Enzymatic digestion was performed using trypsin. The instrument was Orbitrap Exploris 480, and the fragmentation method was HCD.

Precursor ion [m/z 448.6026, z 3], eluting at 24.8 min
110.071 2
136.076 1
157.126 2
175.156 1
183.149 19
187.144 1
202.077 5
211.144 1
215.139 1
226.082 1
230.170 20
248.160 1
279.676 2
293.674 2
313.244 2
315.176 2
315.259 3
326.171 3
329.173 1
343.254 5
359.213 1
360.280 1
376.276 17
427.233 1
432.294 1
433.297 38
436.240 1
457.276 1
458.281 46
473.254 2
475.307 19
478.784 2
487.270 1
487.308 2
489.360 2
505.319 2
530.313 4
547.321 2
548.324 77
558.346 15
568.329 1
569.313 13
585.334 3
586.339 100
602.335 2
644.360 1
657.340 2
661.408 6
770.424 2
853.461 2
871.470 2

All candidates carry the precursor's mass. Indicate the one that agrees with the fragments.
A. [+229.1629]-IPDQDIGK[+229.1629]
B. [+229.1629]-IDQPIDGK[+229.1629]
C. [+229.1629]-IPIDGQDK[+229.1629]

B = [+229.1629]-IDQPIDGK[+229.1629]. Series b and y, matched ions: 4 for A, 7 for B and 2 for C.

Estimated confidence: almost certain, 99%
Explained peaks: 183.15 -> internal PI-CO; 211.14 -> internal PI; 230.17 -> tag ion; 315.26 -> a1; 326.17 -> internal PID; 343.25 -> b1; 376.28 -> y1; 433.30 -> y2; 458.28 -> b2; 530.31 -> y3-H2O; 548.32 -> y3; 558.35 -> a3; 568.33 -> b3-H2O; 569.31 -> b3-NH3; 586.34 -> b3; 661.41 -> y4